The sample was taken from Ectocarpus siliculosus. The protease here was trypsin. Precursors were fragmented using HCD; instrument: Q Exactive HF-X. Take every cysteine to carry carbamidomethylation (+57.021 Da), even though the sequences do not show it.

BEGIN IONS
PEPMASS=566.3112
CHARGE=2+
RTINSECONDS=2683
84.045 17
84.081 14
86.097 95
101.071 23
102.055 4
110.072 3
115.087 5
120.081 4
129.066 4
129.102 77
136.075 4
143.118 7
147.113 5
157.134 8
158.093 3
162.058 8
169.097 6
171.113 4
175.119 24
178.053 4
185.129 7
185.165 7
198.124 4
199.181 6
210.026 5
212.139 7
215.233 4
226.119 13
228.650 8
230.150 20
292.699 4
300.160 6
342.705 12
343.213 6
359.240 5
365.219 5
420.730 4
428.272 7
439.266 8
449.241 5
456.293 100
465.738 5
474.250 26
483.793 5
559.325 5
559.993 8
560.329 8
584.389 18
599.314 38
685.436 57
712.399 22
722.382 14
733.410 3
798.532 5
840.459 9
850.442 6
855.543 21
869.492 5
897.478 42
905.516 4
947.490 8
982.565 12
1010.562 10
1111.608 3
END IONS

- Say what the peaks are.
  175.119,y1
359.240,y3
559.325,y5
722.382,y6
850.442,y7
947.490,y8
474.250,y8²⁺
185.129,b2
158.093,y1-NH3
465.738,y8-NH3²⁺
157.134,a2
84.045,imm(E-H2O)
86.097,imm(L/I)
101.071,imm(Q)
102.055,imm(E)
136.075,imm(Y)

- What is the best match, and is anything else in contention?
  1. IAPQYEALAR (99%)